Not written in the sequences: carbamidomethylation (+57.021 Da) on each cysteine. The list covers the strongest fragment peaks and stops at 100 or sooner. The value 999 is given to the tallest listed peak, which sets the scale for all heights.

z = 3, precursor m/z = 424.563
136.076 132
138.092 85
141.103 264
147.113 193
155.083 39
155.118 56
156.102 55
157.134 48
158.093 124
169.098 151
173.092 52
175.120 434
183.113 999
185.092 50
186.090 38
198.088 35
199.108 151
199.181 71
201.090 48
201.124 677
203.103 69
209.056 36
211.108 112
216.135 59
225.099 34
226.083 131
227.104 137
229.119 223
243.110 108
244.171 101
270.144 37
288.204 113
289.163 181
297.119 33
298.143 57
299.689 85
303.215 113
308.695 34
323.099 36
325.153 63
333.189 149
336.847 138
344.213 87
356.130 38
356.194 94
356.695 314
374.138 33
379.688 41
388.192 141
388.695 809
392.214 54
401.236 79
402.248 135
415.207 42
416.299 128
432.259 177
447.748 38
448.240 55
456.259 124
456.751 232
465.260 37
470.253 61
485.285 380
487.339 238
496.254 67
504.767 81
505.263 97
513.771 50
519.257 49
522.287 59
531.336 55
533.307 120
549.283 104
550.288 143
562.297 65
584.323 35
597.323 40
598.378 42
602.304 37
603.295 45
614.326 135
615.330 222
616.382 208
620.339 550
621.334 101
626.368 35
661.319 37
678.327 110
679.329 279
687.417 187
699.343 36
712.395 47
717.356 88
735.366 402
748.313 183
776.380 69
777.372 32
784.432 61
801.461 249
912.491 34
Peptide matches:
1) EVNQNAEALKR (prob. 99%)
Elemental formula: C52H90N18O19
Theoretical neutral mass: 1270.6630 Da
Matched intensity: 29%
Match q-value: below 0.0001
Peaks accounted for: y1-17 (158.09), y1 (175.12), a2 (201.12), b2-18 (211.11), b2 (229.12), y4^2+ (244.17), y5-18^2+ (299.69), y2 (303.22), y5^2+ (308.70), b3-18 (325.15), y6^2+ (344.21), y7^2+ (401.24), y3 (416.30), y8-18^2+ (456.26), y8-17^2+ (456.75), y8^2+ (465.26), y4 (487.34), y9-17^2+ (513.77), y9^2+ (522.29), b10^2+ (549.28), y5-18 (598.38), y5 (616.38), y6 (687.42), y7-17 (784.43), y7 (801.46), y8-17 (912.49)
Looks chimeric with: APEM[Oxidation]LGGR/2 at m/z 423.71, with b2 (169.10), y3 (289.16), b3 (298.14), y4 (402.25), y6 (678.33)

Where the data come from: This sample is of Bombyx mori origin. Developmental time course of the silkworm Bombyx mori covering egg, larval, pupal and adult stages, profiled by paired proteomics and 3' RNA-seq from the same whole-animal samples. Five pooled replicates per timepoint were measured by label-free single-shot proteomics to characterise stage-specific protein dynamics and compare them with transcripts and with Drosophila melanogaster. Conditions of this sample: material: whole animal; time: pupa, day 3 post-pupation; stage: pupa. The digesting enzyme was trypsin. Fragmentation by HCD; spectra measured on Orbitrap Exploris 480.